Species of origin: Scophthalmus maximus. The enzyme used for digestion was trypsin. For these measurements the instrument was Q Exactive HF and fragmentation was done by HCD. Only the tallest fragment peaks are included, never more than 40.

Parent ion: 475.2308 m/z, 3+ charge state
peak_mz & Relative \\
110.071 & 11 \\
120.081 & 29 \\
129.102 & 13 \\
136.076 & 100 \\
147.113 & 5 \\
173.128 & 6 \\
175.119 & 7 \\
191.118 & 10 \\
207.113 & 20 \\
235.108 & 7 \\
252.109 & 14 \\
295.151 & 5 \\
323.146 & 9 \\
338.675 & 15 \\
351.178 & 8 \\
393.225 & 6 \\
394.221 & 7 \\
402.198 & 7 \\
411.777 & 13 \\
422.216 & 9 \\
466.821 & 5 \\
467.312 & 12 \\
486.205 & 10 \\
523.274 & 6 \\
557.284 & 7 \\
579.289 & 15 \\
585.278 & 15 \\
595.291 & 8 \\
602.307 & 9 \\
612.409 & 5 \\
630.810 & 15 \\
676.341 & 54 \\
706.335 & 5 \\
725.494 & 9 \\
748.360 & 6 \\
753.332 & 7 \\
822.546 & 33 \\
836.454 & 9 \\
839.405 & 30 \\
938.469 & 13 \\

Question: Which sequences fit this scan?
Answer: YAGGHVYPGEAFR
Estimated confidence: 99%
Other possibilities: none close

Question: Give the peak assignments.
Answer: imm. H = 110.071; imm. F = 120.081; imm. Y = 136.076; y1 = 175.119; a2 = 207.113; b2 = 235.108; internal GGH = 252.109; internal AGGH = 323.146; y6++ = 338.675; internal GGHV = 351.178; y3 = 393.225; b5 = 486.205; a6 = 557.284; y5 = 579.289; b6 = 585.278; y11++ = 595.291; y12++ = 630.810; y6 = 676.341; y7 = 839.405; y8 = 938.469

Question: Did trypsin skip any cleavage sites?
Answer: No missed sites.

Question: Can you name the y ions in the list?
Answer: y1, y3, y5, y6, y7, y8, y11 and y12.

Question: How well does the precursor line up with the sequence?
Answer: Error in ppm: +1.8 (calculated m/z 475.2300).

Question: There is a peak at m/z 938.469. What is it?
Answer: The m/z 938.469 peak is y8, meaning the last 8 residues (VYPGEAFR), charge 1+.